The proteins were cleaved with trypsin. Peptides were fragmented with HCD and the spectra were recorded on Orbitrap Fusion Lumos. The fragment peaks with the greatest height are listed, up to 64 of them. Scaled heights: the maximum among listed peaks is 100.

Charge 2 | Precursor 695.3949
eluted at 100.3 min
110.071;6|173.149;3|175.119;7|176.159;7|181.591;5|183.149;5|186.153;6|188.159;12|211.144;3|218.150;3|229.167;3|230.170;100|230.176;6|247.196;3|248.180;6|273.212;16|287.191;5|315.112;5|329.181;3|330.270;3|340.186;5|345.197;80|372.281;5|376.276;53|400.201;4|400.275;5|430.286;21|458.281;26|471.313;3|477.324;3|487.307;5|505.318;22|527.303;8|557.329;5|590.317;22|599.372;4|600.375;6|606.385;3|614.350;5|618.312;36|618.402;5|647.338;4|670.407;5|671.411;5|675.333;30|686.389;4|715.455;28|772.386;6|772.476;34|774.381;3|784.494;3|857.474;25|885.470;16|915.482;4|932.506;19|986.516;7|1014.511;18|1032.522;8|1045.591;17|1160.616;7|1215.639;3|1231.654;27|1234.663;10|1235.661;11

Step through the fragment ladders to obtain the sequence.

Neutral mass 1388.775 Da (precursor m/z 695.3949, 2+).

The y series is read from the C-terminus and starts from water plus a proton (19.018):
y1 376.276: +357.258 = K(+229.16)
y2 505.318: +129.042 = E
y3 618.402: +113.084 = L/I
y4 715.455: +97.053 = P
y5 772.476: +57.021 = G
y6 932.506: +160.030 = C(+57.02)
y7 1045.591: +113.085 = L/I
Intact peptide (MH+) less the final y ion: 344.19 = D with the terminal +229.16

b series read N-terminus first; origin at a proton (1.007):
b1 345.197: +344.190 = D with the terminal +229.16
b2 458.281: +113.084 = L/I
b3 618.312: +160.031 = C(+57.02)
b4 675.333: +57.021 = G
b5 772.386: +97.053 = P
b6 885.470: +113.084 = L/I
b7 1014.511: +129.041 = E
Going from the last b ion to the whole peptide (MH+ minus water): 357.26 = K(+229.16)

Match: [TMT6plex]-DLC[Carbamidomethyl]GPLEK[TMT6plex], calculated mass 1388.774 Da. The ladders do not distinguish L from I.

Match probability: 99%
Annotated peaks: 183.149 = int(PL-CO); 211.144 = int(PL); 230.170 = tag ion; 315.112 = int(C[Carbamidomethyl]GP); 340.186 = int(PLE); 345.197 = b1; 376.276 = y1; 430.286 = a2; 458.281 = b2; 487.307 = y2-H2O; 505.318 = y2; 590.317 = a3; 618.312 = b3; 618.402 = y3; 647.338 = a4; 675.333 = b4; 686.389 = prec-H2O^2; 715.455 = y4; 772.386 = b5; 772.476 = y5; 857.474 = a6; 885.470 = b6; 915.482 = y6-NH3; 932.506 = y6; 986.516 = a7; 1014.511 = b7; 1045.591 = y7